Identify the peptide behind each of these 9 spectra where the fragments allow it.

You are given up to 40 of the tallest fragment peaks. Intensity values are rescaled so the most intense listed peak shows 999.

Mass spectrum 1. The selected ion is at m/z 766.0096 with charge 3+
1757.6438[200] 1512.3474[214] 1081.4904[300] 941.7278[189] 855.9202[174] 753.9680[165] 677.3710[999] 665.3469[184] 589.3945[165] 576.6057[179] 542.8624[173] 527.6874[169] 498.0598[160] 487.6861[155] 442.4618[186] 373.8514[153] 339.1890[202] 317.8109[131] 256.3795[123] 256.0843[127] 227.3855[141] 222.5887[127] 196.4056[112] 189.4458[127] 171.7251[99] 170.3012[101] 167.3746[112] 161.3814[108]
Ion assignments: y7(2+) (339.1890), y7 (677.3710), y10 (1081.4904)
Putative IDs: {"QSKPEDSAGAEDM[+15.9949]EQPPGPGPR": "tentative, 60%"}

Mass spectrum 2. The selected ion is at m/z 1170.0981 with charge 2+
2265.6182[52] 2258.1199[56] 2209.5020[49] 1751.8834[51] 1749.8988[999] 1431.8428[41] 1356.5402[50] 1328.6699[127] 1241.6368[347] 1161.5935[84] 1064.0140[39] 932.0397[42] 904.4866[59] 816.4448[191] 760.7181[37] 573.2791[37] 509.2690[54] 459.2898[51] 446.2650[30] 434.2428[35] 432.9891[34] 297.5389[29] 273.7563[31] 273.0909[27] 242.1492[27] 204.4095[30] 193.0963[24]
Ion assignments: b2 (242.1492), int. PPNLS (509.2690), y8 (816.4448), y13 (1241.6368), y14 (1328.6699), y18 (1749.8988)
Putative IDs: {"QLGYQPPNLSPGPSSPPTVSTSK": "tentative, 60%"}

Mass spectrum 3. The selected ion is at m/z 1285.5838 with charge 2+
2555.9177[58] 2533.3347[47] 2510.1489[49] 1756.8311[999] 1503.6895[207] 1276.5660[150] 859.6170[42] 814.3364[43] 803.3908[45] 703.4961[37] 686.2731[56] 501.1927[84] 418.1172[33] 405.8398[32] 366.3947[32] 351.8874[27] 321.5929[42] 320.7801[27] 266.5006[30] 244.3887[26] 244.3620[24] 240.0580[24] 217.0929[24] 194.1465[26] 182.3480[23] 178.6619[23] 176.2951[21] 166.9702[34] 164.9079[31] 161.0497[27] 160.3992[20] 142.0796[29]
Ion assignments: b5 (501.1927), b7 (686.2731), y8 (803.3908), b8 (814.3364), y13 (1276.5660), y16 (1503.6895), y19 (1756.8311)
Putative IDs: {"DEQGAQGQPGVGAVGTEGEGEELNGGK": "tentative, 60%"}

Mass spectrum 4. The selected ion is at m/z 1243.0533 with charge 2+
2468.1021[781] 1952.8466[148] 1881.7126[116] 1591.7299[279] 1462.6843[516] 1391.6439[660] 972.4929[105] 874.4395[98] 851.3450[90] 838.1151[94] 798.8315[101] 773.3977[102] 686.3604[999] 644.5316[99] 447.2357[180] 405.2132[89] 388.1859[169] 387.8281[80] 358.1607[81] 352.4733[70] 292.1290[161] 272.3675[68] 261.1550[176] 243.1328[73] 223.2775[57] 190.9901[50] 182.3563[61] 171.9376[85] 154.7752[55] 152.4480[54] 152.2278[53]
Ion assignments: int. LE (243.1328), y2 (261.1550), b2 (292.1290), int. LED (358.1607), b3-NH3 (388.1859), b3 (405.2132), y3 (447.2357), y6 (686.3604), y7 (773.3977), y8 (874.4395), y13 (1391.6439), y14 (1462.6843), y15 (1591.7299)
Putative IDs: {"QYLEDSSAEASSDLDTSPAAWNK": "fairly confident, 90%"}
PTMs: none
Share of listed intensity explained: 62%
Cleavages seen: 10 of 22
Protein: ATP-dependent DNA helicase Q1 (Recql, Q9Z129)
Stretches of unproven order: Q1-Y2, E4-A8, S11-D15, P18-A20, N22-K23

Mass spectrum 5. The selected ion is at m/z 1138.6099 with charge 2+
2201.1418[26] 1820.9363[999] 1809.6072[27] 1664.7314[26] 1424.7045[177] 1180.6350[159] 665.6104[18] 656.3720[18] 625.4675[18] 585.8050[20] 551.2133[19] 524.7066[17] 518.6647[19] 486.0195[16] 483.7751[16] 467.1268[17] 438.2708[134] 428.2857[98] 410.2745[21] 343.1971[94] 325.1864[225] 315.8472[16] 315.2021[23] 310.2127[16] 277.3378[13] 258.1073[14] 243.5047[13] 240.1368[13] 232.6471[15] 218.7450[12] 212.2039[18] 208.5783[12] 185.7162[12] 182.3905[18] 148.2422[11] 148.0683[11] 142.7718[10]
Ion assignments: int. PVI (310.2127), a4 (315.2021), b4-H2O (325.1864), b4 (343.1971), b5-H2O (438.2708), y6 (656.3720), y11 (1180.6350), y13 (1424.7045), y17 (1820.9363)
Putative IDs: {"LGATIPLSVDEGPELQGPVIDR": "tentative, 60%"}

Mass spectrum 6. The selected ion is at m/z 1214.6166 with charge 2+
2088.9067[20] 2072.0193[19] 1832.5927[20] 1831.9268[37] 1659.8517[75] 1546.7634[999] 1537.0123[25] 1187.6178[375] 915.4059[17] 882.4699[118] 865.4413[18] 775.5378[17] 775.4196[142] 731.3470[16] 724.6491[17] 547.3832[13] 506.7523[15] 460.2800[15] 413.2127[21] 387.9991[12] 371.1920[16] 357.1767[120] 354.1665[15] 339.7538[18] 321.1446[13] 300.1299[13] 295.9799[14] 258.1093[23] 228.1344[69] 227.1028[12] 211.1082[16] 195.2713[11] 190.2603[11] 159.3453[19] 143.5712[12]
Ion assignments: b2-NH3 (211.1082), int. PE (227.1028), b2 (228.1344), int. QE (258.1093), int. QGN (300.1299), b3 (357.1767), int. QEL (371.1920), int. LQGN (413.2127), y4 (460.2800), y7 (775.4196), b8-NH3 (865.4413), b8 (882.4699), y11 (1187.6178), y14 (1546.7634), y15 (1659.8517)
Putative IDs: {"VQELQGNLPFDPESVSVEEALK": "fairly confident, 90%"}
PTMs: none
Share of listed intensity explained: 86%
Cleavages seen: 7 of 21
Protein: Elongator complex protein 1 (Elp1, Q7TT37)
Stretches of unproven order: V1-Q2, L4-N7, P9-D11, P12-V15, S16-E18, E19-K22

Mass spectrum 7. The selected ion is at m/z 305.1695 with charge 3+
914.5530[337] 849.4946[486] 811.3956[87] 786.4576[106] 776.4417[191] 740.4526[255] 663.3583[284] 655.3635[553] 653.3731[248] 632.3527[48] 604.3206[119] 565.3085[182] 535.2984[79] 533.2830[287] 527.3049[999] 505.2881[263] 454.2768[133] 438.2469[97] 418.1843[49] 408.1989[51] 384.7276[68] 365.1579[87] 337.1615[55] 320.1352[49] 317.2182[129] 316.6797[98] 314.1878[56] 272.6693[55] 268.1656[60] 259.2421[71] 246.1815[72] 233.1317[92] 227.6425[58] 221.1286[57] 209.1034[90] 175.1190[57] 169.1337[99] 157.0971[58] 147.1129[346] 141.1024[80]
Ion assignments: y1 (147.1129), y4(2+) (227.6425), a2 (233.1317), y2 (246.1815), b3-CH4SO (268.1656), y3 (317.2182), y4 (454.2768), b5-CH4SO (533.2830), y5-NH3 (565.3085), b6-CH4SO (604.3206), y6 (653.3731)
Putative IDs: {"M[+15.9949]LAQHAVK": "confident, 99%"}
PTMs: oxidation on M1
Share of listed intensity explained: 26%
Cleavages seen: 5 of 7
Protein: Dolichyl-diphosphooligosaccharide--protein glycosyltransferase subunit 2 (Rpn2, Q9DBG6)
Stretches of unproven order: M1-L2, A3-Q4

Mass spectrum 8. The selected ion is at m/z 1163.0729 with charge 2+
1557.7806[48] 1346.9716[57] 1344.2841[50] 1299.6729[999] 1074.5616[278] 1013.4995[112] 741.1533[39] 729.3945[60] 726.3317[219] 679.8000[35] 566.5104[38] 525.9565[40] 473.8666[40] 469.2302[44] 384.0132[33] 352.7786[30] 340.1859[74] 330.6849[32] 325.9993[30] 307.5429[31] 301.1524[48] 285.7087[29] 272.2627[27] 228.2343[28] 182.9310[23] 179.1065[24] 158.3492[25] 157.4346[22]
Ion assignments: b3 (301.1524), int. PEL (340.1859), int. PELE (469.2302), y6-NH3 (729.3945), y10 (1074.5616), y13 (1299.6729)
Putative IDs: {"NSVPELEAADPGAPSSGPVDLFR": "tentative, 60%"}

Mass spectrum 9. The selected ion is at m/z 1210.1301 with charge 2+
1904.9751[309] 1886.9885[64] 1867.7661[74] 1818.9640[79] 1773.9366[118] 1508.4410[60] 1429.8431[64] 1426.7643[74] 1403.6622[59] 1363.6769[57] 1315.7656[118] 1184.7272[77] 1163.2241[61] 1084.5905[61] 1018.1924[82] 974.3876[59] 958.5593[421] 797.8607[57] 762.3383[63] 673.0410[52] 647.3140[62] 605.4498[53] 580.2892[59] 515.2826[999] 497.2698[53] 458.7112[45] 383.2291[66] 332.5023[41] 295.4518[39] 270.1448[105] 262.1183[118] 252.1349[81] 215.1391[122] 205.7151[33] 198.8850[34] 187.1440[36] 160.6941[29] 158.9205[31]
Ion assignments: a2 (187.1440), b2 (215.1391), b5-H2O (497.2698), b5 (515.2826), b17 (1886.9885), y16 (1904.9751)
Putative IDs: {"LTQATSETKSLNRSLQQTQER": "tentative, 60%"}

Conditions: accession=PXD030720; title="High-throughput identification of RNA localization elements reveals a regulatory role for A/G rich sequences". Sample: Mus musculus. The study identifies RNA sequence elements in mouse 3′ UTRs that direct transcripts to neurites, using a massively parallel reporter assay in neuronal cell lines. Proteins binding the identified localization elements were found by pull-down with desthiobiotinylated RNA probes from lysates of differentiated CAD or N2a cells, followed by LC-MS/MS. Digestion of the proteins employed trypsin. Instrument: Q Exactive HF. Fragment peaks have been charge-reduced to 1+ wherever their charge could be determined.